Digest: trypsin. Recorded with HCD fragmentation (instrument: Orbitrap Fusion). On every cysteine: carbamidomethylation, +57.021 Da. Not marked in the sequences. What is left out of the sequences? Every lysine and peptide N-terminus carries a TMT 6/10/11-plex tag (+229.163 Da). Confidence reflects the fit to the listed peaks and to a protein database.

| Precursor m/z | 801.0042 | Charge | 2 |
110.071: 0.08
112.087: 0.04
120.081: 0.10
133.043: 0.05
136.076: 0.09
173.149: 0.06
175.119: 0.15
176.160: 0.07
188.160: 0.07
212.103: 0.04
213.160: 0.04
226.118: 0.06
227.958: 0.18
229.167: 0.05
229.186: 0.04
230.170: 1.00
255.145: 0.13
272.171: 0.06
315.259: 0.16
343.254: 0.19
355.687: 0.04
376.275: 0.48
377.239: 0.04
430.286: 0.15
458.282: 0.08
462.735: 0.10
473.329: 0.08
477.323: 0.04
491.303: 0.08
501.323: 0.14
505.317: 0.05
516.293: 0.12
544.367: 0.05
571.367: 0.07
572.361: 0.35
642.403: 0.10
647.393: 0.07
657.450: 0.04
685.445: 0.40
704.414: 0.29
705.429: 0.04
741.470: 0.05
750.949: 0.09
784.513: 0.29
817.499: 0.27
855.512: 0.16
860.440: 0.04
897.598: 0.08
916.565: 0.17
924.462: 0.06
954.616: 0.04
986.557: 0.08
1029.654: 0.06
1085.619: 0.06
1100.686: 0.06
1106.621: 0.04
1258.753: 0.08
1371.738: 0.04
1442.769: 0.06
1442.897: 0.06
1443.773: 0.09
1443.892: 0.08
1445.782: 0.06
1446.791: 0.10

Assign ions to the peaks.
int LV 213.160
cleaved tag 230.170
a1 315.259
b1 343.254
y1 376.275
b2 430.286
a3 473.329
y2 491.303
b3 501.323
a4 544.367
b4 572.361
y4 647.393
a5 657.450
b5 685.445
y5 704.414
b6 784.513
y6 817.499
b7 897.598
y7 916.565
b8 954.616
y8 1029.654
y9 1100.686
y11 1258.753

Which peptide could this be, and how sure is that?
1. ISAALVLGGVDK (0.99)

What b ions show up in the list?
b1, b2, b3, b4, b5, b6, b7 and b8.

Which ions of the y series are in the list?
y1, y2, y4, y5, y6, y7, y8, y9 and y11.

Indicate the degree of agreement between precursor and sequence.
By calculation the m/z is 801.0055, which means an error of -1.7 ppm.